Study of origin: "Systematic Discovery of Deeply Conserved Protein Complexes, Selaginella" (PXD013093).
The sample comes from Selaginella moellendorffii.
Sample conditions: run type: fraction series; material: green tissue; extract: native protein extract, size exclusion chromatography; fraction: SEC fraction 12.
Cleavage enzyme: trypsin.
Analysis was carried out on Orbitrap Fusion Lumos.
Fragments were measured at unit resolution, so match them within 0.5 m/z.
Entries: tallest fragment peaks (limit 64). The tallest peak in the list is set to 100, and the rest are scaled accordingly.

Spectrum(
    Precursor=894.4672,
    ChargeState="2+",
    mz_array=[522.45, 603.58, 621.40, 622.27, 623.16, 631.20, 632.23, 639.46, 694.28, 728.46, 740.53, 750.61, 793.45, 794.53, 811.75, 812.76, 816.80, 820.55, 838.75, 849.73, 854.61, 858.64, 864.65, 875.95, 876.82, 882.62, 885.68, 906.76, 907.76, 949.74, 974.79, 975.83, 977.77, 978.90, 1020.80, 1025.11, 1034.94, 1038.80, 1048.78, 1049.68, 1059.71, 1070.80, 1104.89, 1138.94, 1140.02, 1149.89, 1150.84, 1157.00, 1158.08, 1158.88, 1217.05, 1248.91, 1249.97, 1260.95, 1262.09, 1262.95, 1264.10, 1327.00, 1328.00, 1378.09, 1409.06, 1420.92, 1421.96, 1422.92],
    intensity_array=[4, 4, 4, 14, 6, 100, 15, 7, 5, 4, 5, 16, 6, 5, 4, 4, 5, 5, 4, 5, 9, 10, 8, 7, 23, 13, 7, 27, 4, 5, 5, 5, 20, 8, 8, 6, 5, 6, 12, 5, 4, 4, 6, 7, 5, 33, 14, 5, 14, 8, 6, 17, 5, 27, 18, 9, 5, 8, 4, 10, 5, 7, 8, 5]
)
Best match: GPGAGAEVTAAGVFSDILR (99%)
Mods: none | Molecular formula: C78H126N22O26 | Observed mass: 1786.920 Da | Residues the ladder does not order: G1-A6, S15-R19
Fragment ions: y5 at 603.58, y6 at 750.61, y7 at 849.73, y8 at 906.76, y9 at 977.77, y10 at 1048.78, y11 at 1149.89, y12 at 1248.91, y13 at 1378.09, b8 at 639.46, b9 at 740.53, b11 at 882.62, b13 at 1038.80, b7-H2O at 522.45, b11-H2O at 864.65, b13-H2O at 1020.80, a11 at 854.61, precursor-H2O++ at 885.68, y8 13C at 907.76, y9 13C at 978.90, y10 13C at 1049.68, y11 13C at 1150.84, y12 13C at 1249.97